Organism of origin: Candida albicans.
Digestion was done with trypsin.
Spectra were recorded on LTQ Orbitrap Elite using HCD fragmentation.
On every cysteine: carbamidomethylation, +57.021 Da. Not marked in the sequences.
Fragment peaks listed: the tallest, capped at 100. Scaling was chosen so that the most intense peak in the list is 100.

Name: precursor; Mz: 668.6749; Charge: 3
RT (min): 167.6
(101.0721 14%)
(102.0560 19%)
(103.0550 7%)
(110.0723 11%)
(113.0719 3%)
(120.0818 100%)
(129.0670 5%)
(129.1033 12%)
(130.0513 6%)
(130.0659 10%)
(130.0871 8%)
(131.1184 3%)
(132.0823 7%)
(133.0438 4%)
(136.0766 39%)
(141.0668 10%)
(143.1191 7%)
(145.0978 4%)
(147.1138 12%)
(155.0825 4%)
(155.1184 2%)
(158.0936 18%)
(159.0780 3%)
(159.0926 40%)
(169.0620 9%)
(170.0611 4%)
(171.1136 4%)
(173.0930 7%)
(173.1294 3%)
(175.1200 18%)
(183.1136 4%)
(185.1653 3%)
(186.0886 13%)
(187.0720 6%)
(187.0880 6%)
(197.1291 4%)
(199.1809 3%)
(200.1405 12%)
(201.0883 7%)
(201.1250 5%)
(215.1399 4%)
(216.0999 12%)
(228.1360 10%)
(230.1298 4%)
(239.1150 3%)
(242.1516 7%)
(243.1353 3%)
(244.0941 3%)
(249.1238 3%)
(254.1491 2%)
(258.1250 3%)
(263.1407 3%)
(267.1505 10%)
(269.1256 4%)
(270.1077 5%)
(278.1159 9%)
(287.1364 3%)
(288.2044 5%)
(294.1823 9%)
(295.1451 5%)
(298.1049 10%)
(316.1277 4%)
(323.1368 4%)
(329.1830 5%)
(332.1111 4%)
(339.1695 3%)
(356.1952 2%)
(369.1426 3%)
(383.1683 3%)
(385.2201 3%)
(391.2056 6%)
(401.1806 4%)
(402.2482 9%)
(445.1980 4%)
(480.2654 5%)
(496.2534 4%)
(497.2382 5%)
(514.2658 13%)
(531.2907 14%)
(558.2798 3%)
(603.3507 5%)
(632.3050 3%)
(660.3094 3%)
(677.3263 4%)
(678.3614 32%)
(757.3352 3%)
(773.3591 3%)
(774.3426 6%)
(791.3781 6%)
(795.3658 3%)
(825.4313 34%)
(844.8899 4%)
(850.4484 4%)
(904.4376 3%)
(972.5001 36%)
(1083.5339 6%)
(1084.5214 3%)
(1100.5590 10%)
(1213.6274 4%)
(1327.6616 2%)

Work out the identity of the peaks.
120.08: F immonium, 136.08: Y immonium, 972.50: y7, 825.43: y6, 678.36: y5, 102.06: E immonium, 175.12: y1, 158.09: a2, 531.29: y4, 101.07: Q immonium, 186.09: b2, 514.27: b5, 216.10: internal TN, 200.14: internal NL-28, 1100.56: y8, 267.15: internal FF-28, 228.14: internal NL, 402.25: y3, 169.06: b2-17, 278.12: internal YN, 173.09: internal AT, 242.15: internal LQ, 1083.53: y8-17, 774.34: b7-17, 791.38: b7, 329.18: internal TNL, 497.24: b5-17, 295.15: internal FF, 270.11: b3-17, 288.20: y2, 677.33: b6, 401.18: b4, 145.10: internal AT-28, 269.13: b3-18, 155.08: internal AT-18, 496.25: b5-18, 287.14: b3, 660.31: b6-17, 773.36: b7-18, 385.22: y3-17, 383.17: b4-18, 244.09: internal EN, 356.20: internal NLQ

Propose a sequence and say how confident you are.
NATNLYNLQFFFENIR - 99%

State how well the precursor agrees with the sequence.
The calculated m/z comes out at 668.6706, for an error of +6.4 ppm.